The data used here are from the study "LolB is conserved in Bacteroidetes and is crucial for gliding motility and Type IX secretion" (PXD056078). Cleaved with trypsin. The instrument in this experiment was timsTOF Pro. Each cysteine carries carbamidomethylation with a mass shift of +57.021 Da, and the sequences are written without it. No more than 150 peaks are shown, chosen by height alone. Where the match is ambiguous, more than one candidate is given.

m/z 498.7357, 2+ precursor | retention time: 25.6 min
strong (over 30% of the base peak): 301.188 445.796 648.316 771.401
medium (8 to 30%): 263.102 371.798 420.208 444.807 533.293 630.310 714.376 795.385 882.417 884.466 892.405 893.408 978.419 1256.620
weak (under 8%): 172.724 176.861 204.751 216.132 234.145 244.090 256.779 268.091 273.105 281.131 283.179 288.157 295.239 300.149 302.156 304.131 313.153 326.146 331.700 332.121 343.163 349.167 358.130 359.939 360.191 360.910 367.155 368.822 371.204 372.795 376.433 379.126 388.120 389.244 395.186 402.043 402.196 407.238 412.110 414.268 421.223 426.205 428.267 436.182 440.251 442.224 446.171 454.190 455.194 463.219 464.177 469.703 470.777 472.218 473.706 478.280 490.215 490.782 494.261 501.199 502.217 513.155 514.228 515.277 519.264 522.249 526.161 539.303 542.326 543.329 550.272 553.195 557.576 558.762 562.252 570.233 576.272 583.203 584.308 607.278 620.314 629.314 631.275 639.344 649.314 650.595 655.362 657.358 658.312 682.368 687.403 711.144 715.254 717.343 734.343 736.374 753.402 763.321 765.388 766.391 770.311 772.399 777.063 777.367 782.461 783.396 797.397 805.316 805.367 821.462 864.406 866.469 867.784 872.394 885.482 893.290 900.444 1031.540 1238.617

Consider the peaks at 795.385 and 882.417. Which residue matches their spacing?
A gap of 87.032 fits serine (S), residue mass 87.032.

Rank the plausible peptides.
NSFDLADSK - 0.99

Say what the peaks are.
mz,ion
234.15,y2
349.17,y3
420.21,y4
533.29,y5
648.32,y6
795.39,y7
882.42,y8
464.18,b4
763.32,b7
216.13,y2-H2O
402.20,y4-H2O
515.28,y5-H2O
630.31,y6-H2O
777.37,y7-H2O
864.41,y8-H2O
332.12,b3-NH3
446.17,b4-H2O
631.28,b6-NH3
436.18,a4
490.22,parent-NH3²⁺
463.22,internal-SFDL
649.31,y6 iso1

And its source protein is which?
Lipocalin-like domain-containing protein (BKM63_02675, A0A1J7BY77), residues 65 to 73 (shared; other genes: 1).

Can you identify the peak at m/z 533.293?
The ion y5 accounts for m/z 533.293: the last 5 residues (LADSK), charge 1+.

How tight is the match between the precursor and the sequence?
Against the calculated m/z of 498.7353, the error is +0.9 ppm.

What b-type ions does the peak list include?
b4 and b7.